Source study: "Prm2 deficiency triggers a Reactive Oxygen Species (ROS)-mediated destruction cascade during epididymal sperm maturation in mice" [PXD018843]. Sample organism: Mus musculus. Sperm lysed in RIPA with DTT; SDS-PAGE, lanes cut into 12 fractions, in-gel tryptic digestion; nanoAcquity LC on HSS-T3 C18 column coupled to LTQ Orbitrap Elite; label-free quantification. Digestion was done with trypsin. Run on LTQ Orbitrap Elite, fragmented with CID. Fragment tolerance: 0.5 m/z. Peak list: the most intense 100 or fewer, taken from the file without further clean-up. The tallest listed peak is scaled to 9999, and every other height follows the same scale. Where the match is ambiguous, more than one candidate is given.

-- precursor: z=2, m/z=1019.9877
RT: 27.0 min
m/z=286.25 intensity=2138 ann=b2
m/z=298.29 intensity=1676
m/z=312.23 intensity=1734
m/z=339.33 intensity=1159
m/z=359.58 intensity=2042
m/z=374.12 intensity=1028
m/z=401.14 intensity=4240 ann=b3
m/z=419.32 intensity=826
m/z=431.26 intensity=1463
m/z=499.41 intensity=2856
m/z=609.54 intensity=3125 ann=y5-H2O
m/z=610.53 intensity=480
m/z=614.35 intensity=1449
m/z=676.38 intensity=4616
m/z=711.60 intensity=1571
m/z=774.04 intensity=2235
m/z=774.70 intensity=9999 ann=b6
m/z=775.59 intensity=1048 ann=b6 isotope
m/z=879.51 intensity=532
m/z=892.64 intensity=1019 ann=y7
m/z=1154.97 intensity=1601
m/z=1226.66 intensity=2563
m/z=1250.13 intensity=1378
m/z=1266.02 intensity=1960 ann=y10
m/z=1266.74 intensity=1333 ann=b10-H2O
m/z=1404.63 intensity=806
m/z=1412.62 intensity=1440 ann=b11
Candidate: REDEEDIPYHQPQQVR
Confidence: very likely, 90%
Competing matches: none in contention
Mods: none | Error: +5.1 ppm | Backbone bonds with an ion: 5 of 15 | Protein: IQ domain-containing protein N (Iqcn, A0A1D5RMD1) | Residues: 138-153 | Organism: Mus musculus | Order not fixed by the main ion series: R1-E2, E4-D6, I7-Y9, H10-Q11, P12-R16